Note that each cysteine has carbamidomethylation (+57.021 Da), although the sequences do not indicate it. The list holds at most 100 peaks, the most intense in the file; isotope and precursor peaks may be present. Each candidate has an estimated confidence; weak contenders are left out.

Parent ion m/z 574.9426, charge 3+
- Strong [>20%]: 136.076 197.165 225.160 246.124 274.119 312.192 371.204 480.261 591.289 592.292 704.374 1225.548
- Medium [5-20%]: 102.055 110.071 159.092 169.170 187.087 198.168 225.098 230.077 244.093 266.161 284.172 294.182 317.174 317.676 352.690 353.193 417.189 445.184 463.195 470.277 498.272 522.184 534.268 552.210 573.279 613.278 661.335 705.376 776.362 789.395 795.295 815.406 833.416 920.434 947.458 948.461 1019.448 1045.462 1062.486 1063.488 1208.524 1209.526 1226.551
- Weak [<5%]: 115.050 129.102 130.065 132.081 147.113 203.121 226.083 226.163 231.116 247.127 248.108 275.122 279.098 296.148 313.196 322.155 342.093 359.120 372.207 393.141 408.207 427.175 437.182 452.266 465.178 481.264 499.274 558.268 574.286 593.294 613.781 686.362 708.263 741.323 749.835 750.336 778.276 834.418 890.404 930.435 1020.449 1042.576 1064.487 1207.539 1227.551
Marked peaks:
147.113  y1 +K
284.172  y2 +H
371.204  y3 +S
534.268  y4 +Y
591.289  y5 +G
296.148  y5 2+
704.374  y6 +I
352.690  y6 2+
833.416  y7 +E
947.458  y8 +N
1062.486  y9 +D
1225.548  y10 +Y
613.278  y10 2+
749.835  y12 2+ +SW
225.160  b2 +(+26.02)-VV
312.192  b3 +S
498.272  b4 +W
661.335  b5 +Y
776.362  b6 +D
890.404  b7 +N
1019.448  b8 +E
129.102  y1-H2O
266.161  y2-H2O
353.193  y3-H2O
573.279  y5-H2O
686.362  y6-H2O
815.406  y7-H2O
408.207  y7-H2O 2+
930.435  y8-NH3
1045.462  y9-NH3
1207.539  y10-H2O
1208.524  y10-NH3
741.323  y12-NH3 2+
294.182  b3-H2O
480.261  b4-H2O
197.165  a2
470.277  a4
225.098  internal SH
226.083  internal NE-H2O
230.077  internal DN
244.093  internal NE
246.124  internal SW-CO
274.119  internal SW
279.098  internal YD
359.120  internal DNE
393.141  internal YDN
437.182  internal SWY
445.184  internal GYSH
465.178  internal WYD
522.184  internal YDNE
552.210  internal SWYD
102.055  E immonium
110.071  H immonium
136.076  Y immonium
159.092  W immonium
198.168  a2 13C
226.163  b2 13C
247.127  internal SW-CO 13C
275.122  internal SW 13C
313.196  b3 13C
372.207  y3 13C
481.264  b4-H2O 13C
499.274  b4 13C
574.286  y5-H2O 13C
592.292  y5 13C
593.294  y5 13C2
613.781  y10 2+ 13C
705.376  y6 13C
750.336  y12 2+ 13C
834.418  y7 13C
948.461  y8 13C
1020.449  b8 13C
1063.488  y9 13C
1064.487  y9 13C2
1209.526  y10-NH3 13C
1226.551  y10 13C
1227.551  y10 13C2
Peptide: (+26.02)-VVSWYDNEIGYSHK
Estimated probability: 90%
Modified residues: an acetaldehyde adduct on the N-terminus
Monoisotopic mass: 1721.8049 Da
Precursor error: +0.6 ppm
Explained intensity: 88%
Bonds covered: 12 of 13
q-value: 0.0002

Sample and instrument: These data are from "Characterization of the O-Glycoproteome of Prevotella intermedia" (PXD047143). Taxonomy: Prevotella intermedia ATCC 25611 = DSM 20706. The sample: strain: ATCC 25611. Digest: trypsin. The instrument was Orbitrap Fusion Lumos.